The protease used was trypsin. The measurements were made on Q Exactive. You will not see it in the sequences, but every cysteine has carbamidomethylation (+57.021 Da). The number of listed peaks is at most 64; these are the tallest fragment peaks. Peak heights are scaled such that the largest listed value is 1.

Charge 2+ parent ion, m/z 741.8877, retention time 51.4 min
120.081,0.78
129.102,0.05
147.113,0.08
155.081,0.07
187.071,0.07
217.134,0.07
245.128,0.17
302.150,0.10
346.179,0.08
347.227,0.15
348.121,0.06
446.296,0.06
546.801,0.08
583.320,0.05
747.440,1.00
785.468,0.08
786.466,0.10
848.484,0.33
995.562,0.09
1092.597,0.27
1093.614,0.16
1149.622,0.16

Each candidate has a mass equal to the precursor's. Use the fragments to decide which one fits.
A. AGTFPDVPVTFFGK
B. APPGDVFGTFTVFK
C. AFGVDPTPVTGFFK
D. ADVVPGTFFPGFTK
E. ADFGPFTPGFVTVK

E, ADFGPFTPGFVTVK. Matching b and y ions: 1 for A, 1 for B, 1 for C, 2 for D and 10 for E.

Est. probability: 0.99
Ion assignments:
imm(F): 120.081
y1-H2O: 129.102
y1: 147.113
internal GP: 155.081
b2: 187.071
internal PF-CO: 217.134
internal PF: 245.128
internal FGP: 302.150
y3: 347.227
y4: 446.296
y10^2: 546.801
y7: 747.440
y8: 848.484
y9: 995.562
y10: 1092.597
y11: 1149.622